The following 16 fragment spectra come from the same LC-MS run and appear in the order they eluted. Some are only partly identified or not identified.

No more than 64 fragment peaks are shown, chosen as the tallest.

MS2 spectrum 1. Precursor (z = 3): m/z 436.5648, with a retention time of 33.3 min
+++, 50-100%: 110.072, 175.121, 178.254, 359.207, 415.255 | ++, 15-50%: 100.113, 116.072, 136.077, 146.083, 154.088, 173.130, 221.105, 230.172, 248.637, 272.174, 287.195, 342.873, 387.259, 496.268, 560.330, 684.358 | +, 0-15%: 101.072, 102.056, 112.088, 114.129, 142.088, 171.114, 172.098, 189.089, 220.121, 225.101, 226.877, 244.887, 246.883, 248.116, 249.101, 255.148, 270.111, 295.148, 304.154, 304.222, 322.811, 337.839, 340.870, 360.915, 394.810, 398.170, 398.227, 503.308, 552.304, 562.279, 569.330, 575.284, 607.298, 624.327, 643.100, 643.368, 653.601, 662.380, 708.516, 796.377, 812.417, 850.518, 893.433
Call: [TMT6plex]-GQPGDQHSPR
Posterior probability: 99%
Peak identities: 415.255 [b2+], 110.072 [imm H], 359.207 [y3+], 175.121 [y1+], 272.174 [y2+], 684.358 [b5+], 287.195 [b1+], 496.268 [y4+], 387.259 [a2+], 230.172 [whole tag], 248.637 [y4++], 270.111 [internal PGD], 398.227 [b2-NH3+], 569.330 [b4+], 812.417 [b6+], 304.154 [y5-NH3++], 101.072 [imm Q], 624.327 [y5+], 552.304 [b4-NH3+], 607.298 [y5-NH3+], 255.148 [y2-NH3+], 796.377 [y7+], 225.101 [internal HS], 398.170 [internal QPGD], 112.088 [imm R-NH3], 893.433 [y8+]

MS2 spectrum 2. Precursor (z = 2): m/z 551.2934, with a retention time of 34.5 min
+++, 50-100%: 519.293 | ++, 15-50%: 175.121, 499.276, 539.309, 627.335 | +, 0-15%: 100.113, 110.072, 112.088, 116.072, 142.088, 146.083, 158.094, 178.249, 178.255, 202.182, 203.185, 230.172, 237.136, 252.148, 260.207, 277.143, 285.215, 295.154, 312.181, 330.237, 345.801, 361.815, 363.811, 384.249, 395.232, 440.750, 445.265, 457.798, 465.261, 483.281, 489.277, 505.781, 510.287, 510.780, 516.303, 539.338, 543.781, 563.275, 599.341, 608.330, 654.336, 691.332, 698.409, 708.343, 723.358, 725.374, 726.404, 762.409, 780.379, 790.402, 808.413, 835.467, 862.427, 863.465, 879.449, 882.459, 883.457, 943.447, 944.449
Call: [TMT6plex]-M[Oxidation]ADQVHR
Posterior probability: 99%
Peak identities: 519.293 [prec-CH4SO++], 175.121 [y1+], 499.276 [b3-CH4SO+], 539.309 [y4+], 627.335 [b4-CH4SO+], 726.404 [b5-CH4SO+], 110.072 [imm H], 725.374 [y6+], 230.172 [whole tag], 295.154 [y2-NH3+], 863.465 [b6-CH4SO+], 312.181 [y2+], 790.402 [b5+], 691.332 [b4+], 654.336 [y5+], 158.094 [y1-NH3+], 563.275 [b3+], 384.249 [b2-CH4SO+], 708.343 [y6-NH3+], 112.088 [imm R-NH3], 762.409 [a5+]

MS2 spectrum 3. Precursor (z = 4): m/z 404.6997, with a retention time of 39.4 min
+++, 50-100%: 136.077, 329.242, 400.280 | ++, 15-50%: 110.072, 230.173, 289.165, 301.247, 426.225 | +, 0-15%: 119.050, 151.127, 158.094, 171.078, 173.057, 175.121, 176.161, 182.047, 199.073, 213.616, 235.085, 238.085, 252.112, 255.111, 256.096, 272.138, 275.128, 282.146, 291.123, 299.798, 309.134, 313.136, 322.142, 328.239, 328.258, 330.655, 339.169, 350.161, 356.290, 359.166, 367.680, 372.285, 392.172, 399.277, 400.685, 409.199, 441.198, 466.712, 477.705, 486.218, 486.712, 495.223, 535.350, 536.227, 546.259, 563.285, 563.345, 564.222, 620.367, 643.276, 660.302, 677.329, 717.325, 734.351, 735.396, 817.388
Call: [TMT6plex]-VAYGDM[Oxidation]GNHHNR
Posterior probability: 99%
Peak identities: 136.077 [imm Y], 400.280 [b2+], 329.242 [b1+], 230.173 [whole tag], 426.225 [y3+], 301.247 [a1+], 289.165 [y2+], 110.072 [imm H], 372.285 [a2+], 175.121 [y1+], 409.199 [y3-NH3+], 563.285 [y4+], 734.351 [y6+], 282.146 [y4++], 272.138 [y2-NH3+], 563.345 [b3+], 367.680 [y6++], 252.112 [internal NH], 213.616 [y3++], 677.329 [y5+], 359.166 [y6-NH3++], 620.367 [b4+], 535.350 [a3+], 717.325 [y6-NH3+], 275.128 [internal HH], 735.396 [b5+], 158.094 [y1-NH3+], 441.198 [y7++], 546.259 [y4-NH3+], 173.057 [internal GD], 660.302 [y5-NH3+], 817.388 [y7-CH4SO+], 309.134 [internal GNH], 339.169 [y5++], 330.655 [y5-NH3++]

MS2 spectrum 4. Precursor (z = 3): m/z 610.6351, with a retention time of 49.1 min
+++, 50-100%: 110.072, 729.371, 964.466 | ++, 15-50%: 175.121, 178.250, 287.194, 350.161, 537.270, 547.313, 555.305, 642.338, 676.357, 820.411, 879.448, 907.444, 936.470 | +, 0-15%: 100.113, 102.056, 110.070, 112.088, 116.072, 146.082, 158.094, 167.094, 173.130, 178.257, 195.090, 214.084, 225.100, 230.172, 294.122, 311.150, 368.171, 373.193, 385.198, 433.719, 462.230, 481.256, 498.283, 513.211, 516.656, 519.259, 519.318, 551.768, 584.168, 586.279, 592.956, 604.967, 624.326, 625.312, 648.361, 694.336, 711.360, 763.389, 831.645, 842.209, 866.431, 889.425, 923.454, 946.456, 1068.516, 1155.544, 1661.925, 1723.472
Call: [TMT6plex]-GPYESGSGHSSGLGH[Oxidation]R
Posterior probability: 75%
Peak identities: 110.072 [imm H], 729.371 [y7+], 964.466 [b8+], 642.338 [y6+], 547.313 [b3+], 676.357 [b4+], 907.444 [b7+], 175.121 [y1+], 287.194 [b1+], 555.305 [y5+], 820.411 [b6+], 879.448 [a7+], 936.470 [a8+], 519.318 [a3+], 711.360 [y7-H2O+], 230.172 [whole tag], 311.150 [y2-NH3+], 763.389 [b5+], 433.719 [y8++], 866.431 [y8+], 648.361 [a4+], 923.454 [y9+], 158.094 [y1-NH3+], 946.456 [b8-H2O+], 385.198 [y3+], 498.283 [y4+], 102.056 [imm E], 225.100 [internal HS], 625.312 [y6-NH3+], 167.094 [internal GH-CO], 462.230 [y9++], 195.090 [internal GH], 112.088 [imm R-NH3], 368.171 [y3-NH3+], 624.326 [y6-H2O+], 481.256 [y4-NH3+]

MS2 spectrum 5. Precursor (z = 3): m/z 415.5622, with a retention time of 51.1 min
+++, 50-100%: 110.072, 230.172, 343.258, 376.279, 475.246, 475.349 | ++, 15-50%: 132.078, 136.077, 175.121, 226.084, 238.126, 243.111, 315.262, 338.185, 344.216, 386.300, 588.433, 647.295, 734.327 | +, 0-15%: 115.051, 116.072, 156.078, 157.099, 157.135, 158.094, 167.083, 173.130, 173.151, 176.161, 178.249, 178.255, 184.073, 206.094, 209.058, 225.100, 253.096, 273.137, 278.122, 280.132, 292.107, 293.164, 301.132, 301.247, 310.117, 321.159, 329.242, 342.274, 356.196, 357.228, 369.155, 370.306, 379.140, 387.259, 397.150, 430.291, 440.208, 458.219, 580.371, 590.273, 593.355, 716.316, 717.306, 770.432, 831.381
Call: [TMT6plex]-IAPSGDHYR
Posterior probability: 99%
Peak identities: 343.258 [b1+], 230.172 [whole tag], 110.072 [imm H], 475.246 [y3+], 315.262 [a1+], 175.121 [y1+], 338.185 [y2+], 734.327 [y6+], 386.300 [a2+], 238.126 [y3++], 647.295 [y5+], 136.077 [imm Y], 253.096 [internal DH], 301.132 [internal HY], 310.117 [internal GDH], 273.137 [internal HY-CO], 321.159 [y2-NH3+], 458.219 [y3-NH3+], 716.316 [y6-H2O+], 590.273 [y4+], 158.094 [y1-NH3+], 831.381 [y7+], 397.150 [internal SGDH], 225.100 [internal DH-CO], 770.432 [b6+], 717.306 [y6-NH3+], 580.371 [b4-H2O+]

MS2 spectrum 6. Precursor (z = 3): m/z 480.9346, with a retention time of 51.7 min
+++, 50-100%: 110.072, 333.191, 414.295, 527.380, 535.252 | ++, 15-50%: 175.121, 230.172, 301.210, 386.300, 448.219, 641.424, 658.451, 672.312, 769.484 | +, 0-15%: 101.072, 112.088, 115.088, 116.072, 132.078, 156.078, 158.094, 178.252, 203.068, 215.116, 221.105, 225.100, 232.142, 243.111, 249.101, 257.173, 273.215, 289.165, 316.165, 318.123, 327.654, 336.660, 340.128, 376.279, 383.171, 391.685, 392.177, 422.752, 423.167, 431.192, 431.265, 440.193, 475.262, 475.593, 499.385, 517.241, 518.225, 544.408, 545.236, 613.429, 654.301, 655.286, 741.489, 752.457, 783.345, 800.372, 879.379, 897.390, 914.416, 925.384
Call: [TMT6plex]-ALINQHSDTGR
Posterior probability: 99%
Peak identities: 414.295 [b2+], 333.191 [y3+], 535.252 [y5+], 110.072 [imm H], 527.380 [b3+], 301.210 [b1+], 641.424 [b4+], 672.312 [y6+], 769.484 [b5+], 230.172 [whole tag], 175.121 [y1+], 448.219 [y4+], 386.300 [a2+], 158.094 [y1-NH3+], 336.660 [y6++], 741.489 [a5+], 783.345 [y7-NH3+], 273.215 [a1+], 499.385 [a3+], 101.072 [imm Q], 215.116 [y2-NH3+], 914.416 [y8+], 316.165 [y3-NH3+], 327.654 [y6-H2O++], 613.429 [a4+], 232.142 [y2+], 225.100 [internal HS], 654.301 [y6-H2O+], 517.241 [y5-H2O+], 752.457 [b5-NH3+], 800.372 [y7+], 897.390 [y8-NH3+], 392.177 [y7-NH3++], 340.128 [internal HSD], 431.192 [y4-NH3+], 518.225 [y5-NH3+], 112.088 [imm R-NH3], 203.068 [internal SD], 475.262 [prec-NH3+++], 391.685 [y7-H2O++], 243.111 [internal NQ], 655.286 [y6-NH3+]

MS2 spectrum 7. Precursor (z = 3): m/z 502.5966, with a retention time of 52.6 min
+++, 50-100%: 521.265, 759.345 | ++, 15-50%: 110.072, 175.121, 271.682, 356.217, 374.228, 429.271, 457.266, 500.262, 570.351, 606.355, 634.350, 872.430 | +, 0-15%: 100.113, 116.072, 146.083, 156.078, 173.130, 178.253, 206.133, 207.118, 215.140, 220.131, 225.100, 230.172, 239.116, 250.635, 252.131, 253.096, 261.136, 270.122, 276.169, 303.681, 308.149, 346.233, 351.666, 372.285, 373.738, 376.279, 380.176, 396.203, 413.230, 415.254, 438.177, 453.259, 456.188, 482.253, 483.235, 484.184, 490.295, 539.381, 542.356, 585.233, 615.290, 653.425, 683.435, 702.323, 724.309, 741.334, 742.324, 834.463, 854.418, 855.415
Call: [TMT6plex]-GSM[Oxidation]ILGSDSHTR
Posterior probability: 99%
Peak identities: 521.265 [b3+], 759.345 [y7+], 634.350 [b4+], 500.262 [y4+], 374.228 [b2+], 457.266 [b3-CH4SO+], 110.072 [imm H], 606.355 [a4+], 872.430 [y8+], 570.351 [b4-CH4SO+], 356.217 [b2-H2O+], 175.121 [y1+], 702.323 [y6+], 615.290 [y5+], 741.334 [y7-H2O+], 276.169 [y2+], 225.100 [internal SH], 742.324 [y7-NH3+], 230.172 [whole tag], 250.635 [y4++], 413.230 [y3+], 346.233 [a2+], 483.235 [y4-NH3+], 396.203 [y3-NH3+], 482.253 [y4-H2O+], 380.176 [y7++], 308.149 [y5++], 351.666 [y6++], 239.116 [internal HT], 855.415 [y8-H2O+ isotope], 854.418 [y8-H2O+], 683.435 [b5-CH4SO+], 207.118 [y3++]

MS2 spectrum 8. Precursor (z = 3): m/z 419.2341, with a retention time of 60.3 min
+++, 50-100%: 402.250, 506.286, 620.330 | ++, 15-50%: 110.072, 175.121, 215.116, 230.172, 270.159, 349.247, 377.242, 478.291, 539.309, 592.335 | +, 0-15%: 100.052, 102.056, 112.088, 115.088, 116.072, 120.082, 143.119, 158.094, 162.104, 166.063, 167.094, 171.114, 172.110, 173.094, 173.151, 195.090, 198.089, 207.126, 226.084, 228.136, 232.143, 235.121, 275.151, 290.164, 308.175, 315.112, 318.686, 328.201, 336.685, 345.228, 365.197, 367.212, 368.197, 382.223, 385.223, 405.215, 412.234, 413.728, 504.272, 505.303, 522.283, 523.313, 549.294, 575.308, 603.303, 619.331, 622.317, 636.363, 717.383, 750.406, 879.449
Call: [TMT6plex]-FENPHGLGR
Posterior probability: 99%
Peak identities: 402.250 [y4+], 620.330 [b3+], 506.286 [b2+], 110.072 [imm H], 377.242 [b1+], 539.309 [y5+], 230.172 [whole tag], 592.335 [a3+], 270.159 [y5++], 175.121 [y1+], 478.291 [a2+], 215.116 [y2-NH3+], 349.247 [a1+], 636.363 [y6+], 158.094 [y1-NH3+], 143.119 [internal GL-CO], 235.121 [internal PH], 207.126 [internal PH-CO], 120.082 [imm F], 195.090 [internal HG], 345.228 [y3+], 385.223 [y4-NH3+], 232.143 [y2+], 603.303 [b3-NH3+], 171.114 [internal GL], 522.283 [y5-NH3+], 102.056 [imm E], 112.088 [imm R-NH3], 308.175 [internal HGL], 318.686 [y6++], 328.201 [y3-NH3+], 879.449 [y8+], 750.406 [y7+], 228.136 [internal GLG], 619.331 [y6-NH3+], 365.197 [internal HGLG], 717.383 [b4+], 167.094 [internal HG-CO]

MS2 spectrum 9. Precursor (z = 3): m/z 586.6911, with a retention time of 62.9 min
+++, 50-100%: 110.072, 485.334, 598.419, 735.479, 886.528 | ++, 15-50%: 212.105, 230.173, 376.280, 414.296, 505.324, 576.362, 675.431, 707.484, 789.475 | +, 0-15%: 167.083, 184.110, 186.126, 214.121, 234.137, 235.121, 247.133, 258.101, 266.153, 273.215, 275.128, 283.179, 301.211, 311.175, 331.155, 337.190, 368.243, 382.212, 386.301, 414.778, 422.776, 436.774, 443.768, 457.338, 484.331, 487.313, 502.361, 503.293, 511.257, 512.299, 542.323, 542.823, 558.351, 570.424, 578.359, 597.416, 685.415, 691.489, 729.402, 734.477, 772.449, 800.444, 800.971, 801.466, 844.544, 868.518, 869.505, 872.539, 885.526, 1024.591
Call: [TMT6plex]-AIAIHHPNVAEK[TMT6plex]
Posterior probability: 99%
Peak identities: 598.419 [b4+], 110.072 [imm H], 485.334 [b3+], 886.528 [y6+], 735.479 [b5+], 576.362 [y3+], 212.105 [internal PN], 376.280 [y1+], 505.324 [y2+], 230.173 [whole tag], 707.484 [a5+], 414.296 [b2+], 675.431 [y4+], 789.475 [y5+], 301.211 [b1+], 570.424 [a4+], 311.175 [internal PNV], 503.293 [y7-H2O++], 235.121 [internal HP], 872.539 [b6+], 368.243 [b5++], 844.544 [a6+], 436.774 [b6++], 386.301 [a2+], 772.449 [y5-NH3+], 443.768 [y6++], 247.133 [internal HH-CO], 184.110 [internal PN-CO], 457.338 [a3+], 273.215 [a1+], 275.128 [internal HH], 186.126 [internal NV-CO], 869.505 [y6-NH3+], 382.212 [internal PNVA], 542.823 [b8++ isotope], 487.313 [y2-H2O+], 542.323 [b8++], 512.299 [y7++], 214.121 [internal NV], 868.518 [y6-H2O+], 511.257 [internal PNVAE], 558.351 [y3-H2O+]

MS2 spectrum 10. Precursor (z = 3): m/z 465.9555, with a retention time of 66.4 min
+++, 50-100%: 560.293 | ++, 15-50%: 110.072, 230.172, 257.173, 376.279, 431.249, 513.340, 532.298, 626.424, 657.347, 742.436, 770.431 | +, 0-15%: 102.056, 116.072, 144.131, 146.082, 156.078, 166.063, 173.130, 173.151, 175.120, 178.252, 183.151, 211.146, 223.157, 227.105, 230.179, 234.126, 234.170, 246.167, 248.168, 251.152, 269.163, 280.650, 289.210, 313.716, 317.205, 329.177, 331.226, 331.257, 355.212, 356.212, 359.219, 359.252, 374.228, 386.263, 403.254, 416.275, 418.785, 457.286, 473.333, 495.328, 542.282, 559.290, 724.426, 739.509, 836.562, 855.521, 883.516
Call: [TMT6plex]-SGGEPLLHK[TMT6plex]
Posterior probability: 99%
Peak identities: 560.293 [b4+], 376.279 [y1+], 513.340 [y2+], 257.173 [y2++], 770.431 [b6+], 230.172 [whole tag], 110.072 [imm H], 532.298 [a4+], 742.436 [a6+], 431.249 [b3+], 657.347 [b5+], 626.424 [y3+], 183.151 [internal PL-CO], 883.516 [b7+], 211.146 [internal PL], 317.205 [b1+], 739.509 [y4+], 313.716 [y3++], 374.228 [b2+], 855.521 [a7+], 251.152 [internal LH], 418.785 [y5++], 102.056 [imm E], 403.254 [a3+], 542.282 [b4-H2O+], 836.562 [y5+], 495.328 [y2-H2O+], 223.157 [internal LH-CO], 359.252 [y1-NH3+], 289.210 [a1+], 227.105 [internal EP]

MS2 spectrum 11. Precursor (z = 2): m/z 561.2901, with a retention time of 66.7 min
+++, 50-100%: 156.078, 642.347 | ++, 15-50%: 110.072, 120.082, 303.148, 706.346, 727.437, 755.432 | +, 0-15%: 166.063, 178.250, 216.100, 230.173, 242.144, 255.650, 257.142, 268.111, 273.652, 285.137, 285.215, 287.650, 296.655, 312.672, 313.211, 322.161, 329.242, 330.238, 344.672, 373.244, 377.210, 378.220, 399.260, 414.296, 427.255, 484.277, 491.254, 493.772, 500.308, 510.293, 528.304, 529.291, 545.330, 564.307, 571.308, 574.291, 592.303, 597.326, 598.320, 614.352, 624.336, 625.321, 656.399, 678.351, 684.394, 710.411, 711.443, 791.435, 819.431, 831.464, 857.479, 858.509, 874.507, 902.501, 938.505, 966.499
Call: [TMT6plex]-M[Oxidation]NTNLFH
Posterior probability: 99%
Peak identities: 156.078 [y1+], 642.347 [b4-CH4SO+], 110.072 [imm H], 755.432 [b5-CH4SO+], 706.346 [b4+], 120.082 [imm F], 303.148 [y2+], 902.501 [b6-CH4SO+], 528.304 [b3-CH4SO+], 819.431 [b5+], 230.173 [whole tag], 285.137 [y2-H2O+], 427.255 [b2-CH4SO+], 791.435 [a5+], 592.303 [b3+], 491.254 [b2+], 529.291 [prec-CH4SO++], 966.499 [b6+], 216.100 [internal NT], 377.210 [b1+], 678.351 [a4+], 938.505 [a6+], 574.291 [b3-H2O+], 564.307 [a3+]

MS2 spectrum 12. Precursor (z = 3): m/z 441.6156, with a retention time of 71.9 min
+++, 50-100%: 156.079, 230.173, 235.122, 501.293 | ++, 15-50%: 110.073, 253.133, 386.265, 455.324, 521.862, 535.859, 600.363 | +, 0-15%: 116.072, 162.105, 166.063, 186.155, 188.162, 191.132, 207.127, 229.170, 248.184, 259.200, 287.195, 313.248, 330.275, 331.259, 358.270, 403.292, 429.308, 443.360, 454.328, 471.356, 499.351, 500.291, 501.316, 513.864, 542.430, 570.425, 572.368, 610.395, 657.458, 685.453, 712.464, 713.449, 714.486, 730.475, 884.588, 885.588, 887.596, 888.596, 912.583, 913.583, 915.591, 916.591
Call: [TMT6plex]-GVDVLK[TMT6plex]PH
Posterior probability: 99%
Peak identities: 501.293 [b3+], 230.173 [whole tag], 156.079 [y1+], 235.122 [y2-H2O+], 600.363 [b4+], 253.133 [y2+], 535.859 [b6++], 386.265 [b2+], 110.073 [imm H], 455.324 [internal K[TMT6plex]P], 713.449 [b5+], 358.270 [a2+], 287.195 [b1+], 471.356 [internal LK[TMT6plex]], 685.453 [a5+], 572.368 [a4+], 570.425 [internal VLK[TMT6plex]], 610.395 [y3+], 259.200 [a1+], 443.360 [internal LK[TMT6plex]-CO]

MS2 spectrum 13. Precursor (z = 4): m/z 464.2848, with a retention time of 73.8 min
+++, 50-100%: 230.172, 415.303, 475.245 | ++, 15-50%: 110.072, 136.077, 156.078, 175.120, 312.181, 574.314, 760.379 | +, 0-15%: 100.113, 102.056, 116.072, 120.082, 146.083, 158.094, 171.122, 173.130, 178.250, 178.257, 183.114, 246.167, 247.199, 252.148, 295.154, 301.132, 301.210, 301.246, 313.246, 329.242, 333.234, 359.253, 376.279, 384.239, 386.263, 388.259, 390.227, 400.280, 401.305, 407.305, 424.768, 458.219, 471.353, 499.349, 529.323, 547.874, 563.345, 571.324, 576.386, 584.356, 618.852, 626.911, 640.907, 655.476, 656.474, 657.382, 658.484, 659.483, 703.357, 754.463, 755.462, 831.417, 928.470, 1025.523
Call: no confident match

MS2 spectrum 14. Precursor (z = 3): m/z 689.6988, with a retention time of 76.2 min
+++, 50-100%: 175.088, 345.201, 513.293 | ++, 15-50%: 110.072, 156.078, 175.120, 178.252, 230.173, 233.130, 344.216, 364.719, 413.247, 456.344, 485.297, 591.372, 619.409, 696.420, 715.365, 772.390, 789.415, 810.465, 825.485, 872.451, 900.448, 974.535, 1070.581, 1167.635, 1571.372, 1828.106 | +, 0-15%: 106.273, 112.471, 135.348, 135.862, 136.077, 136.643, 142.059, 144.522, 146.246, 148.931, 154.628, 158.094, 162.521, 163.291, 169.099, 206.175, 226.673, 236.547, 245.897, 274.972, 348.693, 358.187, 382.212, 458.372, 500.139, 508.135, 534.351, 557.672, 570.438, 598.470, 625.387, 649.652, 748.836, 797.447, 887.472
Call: [TMT6plex]-DPAW[Oxidation]GQPPYNAHTVLR
Posterior probability: 75%
Peak identities: 513.293 [b3+], 345.201 [b1+], 1070.581 [y9+], 1167.635 [y10+], 810.465 [y7+], 110.072 [imm H], 772.390 [b5+], 900.448 [b6+], 230.173 [whole tag], 485.297 [a3+], 715.365 [b4+], 872.451 [a6+], 175.120 [y1+], 696.420 [y6+], 136.077 [imm Y], 625.387 [y5+], 158.094 [y1-NH3+]

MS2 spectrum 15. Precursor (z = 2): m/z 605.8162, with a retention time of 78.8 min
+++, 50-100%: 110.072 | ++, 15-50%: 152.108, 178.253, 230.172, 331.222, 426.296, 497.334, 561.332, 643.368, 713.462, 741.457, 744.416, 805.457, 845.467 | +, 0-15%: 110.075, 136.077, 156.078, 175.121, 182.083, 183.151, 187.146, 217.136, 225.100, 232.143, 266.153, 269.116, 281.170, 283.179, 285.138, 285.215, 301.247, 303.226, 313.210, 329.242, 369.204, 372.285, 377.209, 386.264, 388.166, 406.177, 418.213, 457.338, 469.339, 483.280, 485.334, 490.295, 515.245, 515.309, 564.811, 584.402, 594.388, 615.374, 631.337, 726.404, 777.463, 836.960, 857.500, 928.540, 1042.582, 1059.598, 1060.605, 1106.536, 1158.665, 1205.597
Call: [TMT6plex]-M[Oxidation]IAPFHSY
Posterior probability: 75%
Peak identities: 110.072 [imm H], 230.172 [whole tag], 497.334 [b3-CH4SO+], 741.457 [b5-CH4SO+], 561.332 [b3+], 805.457 [b5+], 426.296 [b2-CH4SO+], 490.295 [b2+], 594.388 [b4-CH4SO+], 777.463 [a5+], 388.166 [y3-H2O+], 377.209 [b1+], 406.177 [y3+], 136.077 [imm Y], 269.116 [y2+], 182.083 [y1+]

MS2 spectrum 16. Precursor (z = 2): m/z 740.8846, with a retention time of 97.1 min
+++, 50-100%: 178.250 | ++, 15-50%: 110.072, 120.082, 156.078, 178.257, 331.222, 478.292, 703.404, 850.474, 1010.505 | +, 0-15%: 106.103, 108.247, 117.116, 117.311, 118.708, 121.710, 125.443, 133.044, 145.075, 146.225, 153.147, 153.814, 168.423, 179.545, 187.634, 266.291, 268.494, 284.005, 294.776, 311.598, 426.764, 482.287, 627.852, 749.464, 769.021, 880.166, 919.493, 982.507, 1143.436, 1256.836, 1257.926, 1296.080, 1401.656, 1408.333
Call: [TMT6plex]-TFPQFC[Carbamidomethyl]LTTH
Posterior probability: 99%
Peak identities: 156.078 [y1+], 478.292 [b2+], 703.404 [b4+], 110.072 [imm H], 331.222 [b1+], 850.474 [b5+], 1010.505 [b6+], 120.082 [imm F], 982.507 [a6+], 133.044 [imm C(cam)]

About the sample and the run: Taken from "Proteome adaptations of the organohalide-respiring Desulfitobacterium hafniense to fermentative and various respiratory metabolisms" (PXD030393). The sample material stems from Desulfitobacterium hafniense DCB-2. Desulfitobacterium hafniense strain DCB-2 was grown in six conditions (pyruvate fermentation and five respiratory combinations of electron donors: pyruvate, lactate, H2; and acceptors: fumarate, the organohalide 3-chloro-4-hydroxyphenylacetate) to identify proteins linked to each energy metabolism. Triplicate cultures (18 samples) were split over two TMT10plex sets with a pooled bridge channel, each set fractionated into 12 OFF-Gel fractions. Conditions of this sample: strain: DCB-2; material: cells; extract: OFF-Gel peptide fraction; fraction: 10. Proteins were subjected to digestion with trypsin. The instrument in this experiment was Orbitrap Fusion Lumos; ions were fragmented by HCD.